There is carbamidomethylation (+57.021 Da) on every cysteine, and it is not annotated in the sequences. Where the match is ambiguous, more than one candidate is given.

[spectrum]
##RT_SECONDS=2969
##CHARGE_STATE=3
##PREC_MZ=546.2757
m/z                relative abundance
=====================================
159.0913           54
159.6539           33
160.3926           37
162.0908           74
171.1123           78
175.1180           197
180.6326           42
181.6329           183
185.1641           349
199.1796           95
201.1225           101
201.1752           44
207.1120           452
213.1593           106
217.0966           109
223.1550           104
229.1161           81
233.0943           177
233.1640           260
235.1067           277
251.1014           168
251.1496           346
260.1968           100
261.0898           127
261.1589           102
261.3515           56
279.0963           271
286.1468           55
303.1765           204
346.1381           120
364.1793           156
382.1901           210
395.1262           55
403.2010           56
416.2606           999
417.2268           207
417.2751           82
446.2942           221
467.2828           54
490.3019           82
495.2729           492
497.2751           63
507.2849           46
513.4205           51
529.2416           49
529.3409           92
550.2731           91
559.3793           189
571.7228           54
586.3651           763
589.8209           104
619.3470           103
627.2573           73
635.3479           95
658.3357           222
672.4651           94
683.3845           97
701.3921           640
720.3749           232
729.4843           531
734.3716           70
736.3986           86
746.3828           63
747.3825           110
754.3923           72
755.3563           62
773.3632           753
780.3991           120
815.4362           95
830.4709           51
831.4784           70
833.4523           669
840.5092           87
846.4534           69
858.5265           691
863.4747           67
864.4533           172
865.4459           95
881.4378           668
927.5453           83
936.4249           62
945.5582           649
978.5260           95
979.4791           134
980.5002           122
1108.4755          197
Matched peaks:
y1	175.1180
y2	303.1765
y3	416.2606
y4	529.3409
y5	586.3651
y6	701.3921
y7	864.4533
y8	979.4791
b2	251.1496
b3	382.1901
b4	495.2729
b5	658.3357
b6	773.3632
b7	936.4249
b9	1108.4755
y2-NH3	286.1468
y6-H2O	683.3845
b3-H2O	364.1793
b6-H2O	755.3563
a2	223.1550
Assignment: HLMLYDYDGILQR
Assignment confidence: secure
Modified residues: none
Chemical formula: C74H113N19O21S
Share of listed intensity explained: 37%
Organism: Saccharomyces cerevisiae
Order not fixed by the main ion series: H1-L2
Probably co-isolated: FSEGLLSVIK/2 at m/z 546.82, with b2 235.1067, y2 260.1968, y4 446.2942, y5 559.3793, y6 672.4651, y7 729.4843, b7 734.3716, y8 858.5265, y9 945.5582

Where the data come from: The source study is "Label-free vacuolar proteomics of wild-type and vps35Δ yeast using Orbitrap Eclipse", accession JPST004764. The sample under study is from Saccharomyces cerevisiae. Experimental condition: strain: BY4741; material: isolated vacuoles; genotype: vps35 deletion; time: stationary phase. Protease: trypsin. The fragmentation method was HCD, and the measurements were made on Orbitrap Eclipse.